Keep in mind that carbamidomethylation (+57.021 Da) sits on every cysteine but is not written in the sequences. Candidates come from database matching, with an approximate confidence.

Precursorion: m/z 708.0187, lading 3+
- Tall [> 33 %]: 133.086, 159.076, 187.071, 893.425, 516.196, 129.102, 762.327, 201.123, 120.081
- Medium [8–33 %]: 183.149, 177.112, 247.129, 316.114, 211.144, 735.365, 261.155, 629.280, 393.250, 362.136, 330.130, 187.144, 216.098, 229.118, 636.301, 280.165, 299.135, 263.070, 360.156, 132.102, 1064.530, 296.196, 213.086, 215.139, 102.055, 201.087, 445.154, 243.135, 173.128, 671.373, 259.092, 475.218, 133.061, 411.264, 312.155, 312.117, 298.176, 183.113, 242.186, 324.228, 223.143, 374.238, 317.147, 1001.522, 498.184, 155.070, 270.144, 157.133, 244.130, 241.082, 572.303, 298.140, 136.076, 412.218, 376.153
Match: DAEEAISQTIDTIVDM[+15.9949]IKN [firm]
Modifications: oxidation on M16
Molecular formula: C88H148N22O36S
Theoretical neutral mass: 2121.0147 Da
Mass error: +9.2 ppm
Explained intensity: 37%
Backbone bonds with an ion: 11 of 18
Protein: Collagen alpha-1(VI) chain (COL6A1, P12109)
Taxon: Homo sapiens
Precursor neutral mass: 2121.034 Da
Order taken from the database: D1-A2, S7-I10, D11-I13, D15-M16
Fragment assignments:
133.061 y1
261.155 y2
374.238 y3
636.301 y5
735.365 y6
1064.530 y9
187.071 b2
316.114 b3
445.154 b4
516.196 b5
629.280 b6
244.130 y2-NH3
572.303 y5-CH4SO
671.373 y6-CH4SO
498.184 b5-H2O
159.076 a2
299.135 SQT-H2O internal
312.117 AEE-H2O internal
317.147 SQT internal
330.130 AEE internal
362.136 VDM[+15.9949] internal
376.153 DM[+15.9949]I internal
475.218 IVDM[+15.9949] internal
102.055 immonium E

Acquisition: Sample organism: Homo sapiens. Peptides were fragmented with HCD.